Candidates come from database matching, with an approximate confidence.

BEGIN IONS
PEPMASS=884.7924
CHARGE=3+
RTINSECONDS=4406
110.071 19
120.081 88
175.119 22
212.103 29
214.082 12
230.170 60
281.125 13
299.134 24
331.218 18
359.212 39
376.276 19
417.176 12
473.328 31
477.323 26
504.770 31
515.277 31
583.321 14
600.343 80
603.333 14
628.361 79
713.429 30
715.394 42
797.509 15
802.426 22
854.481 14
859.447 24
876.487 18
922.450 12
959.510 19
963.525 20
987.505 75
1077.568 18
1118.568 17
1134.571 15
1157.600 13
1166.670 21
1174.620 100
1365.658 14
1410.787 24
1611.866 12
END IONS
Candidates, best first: {"(tmt)-NNGISSGQFSGSLPNSYLPTNLR": 0.99}
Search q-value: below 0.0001 | Protein match: RE68367p (TwdlG, Q9VMZ6) | Residues: 255-277 | Protein's organism: Drosophila melanogaster
Peaks accounted for: imm F (120.081) | y1 (175.119) | internal PN (212.103) | whole tag (230.170) | internal PNS-H2O (281.125) | internal PNS (299.134) | b3 (515.277) | y5-NH3 (583.321) | y5 (600.343) | b4 (628.361) | y6 (713.429) | b5 (715.394) | b6 (802.426) | b7 (859.447) | y7 (876.487) | a8 (959.510) | y8 (963.525) | b8 (987.505) | y9 (1077.568) | b9 (1134.571) | y10-NH3 (1157.600) | y10 (1174.620) | b12 (1365.658)

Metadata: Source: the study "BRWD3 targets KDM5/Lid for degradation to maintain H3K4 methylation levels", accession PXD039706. Sample species: Drosophila melanogaster. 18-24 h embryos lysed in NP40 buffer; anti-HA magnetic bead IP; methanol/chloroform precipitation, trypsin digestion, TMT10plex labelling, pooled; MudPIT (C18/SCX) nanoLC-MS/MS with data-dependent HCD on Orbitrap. Sample details: material: embryos; time: 18-24 h after egg laying; extract: anti-HA immunoprecipitation; mixed conditions: BRWD3-HA IP and Oregon-R control IP, 3 replicates each. The protease used was trypsin. Instrument used: Orbitrap Fusion. Fragmentation used: HCD.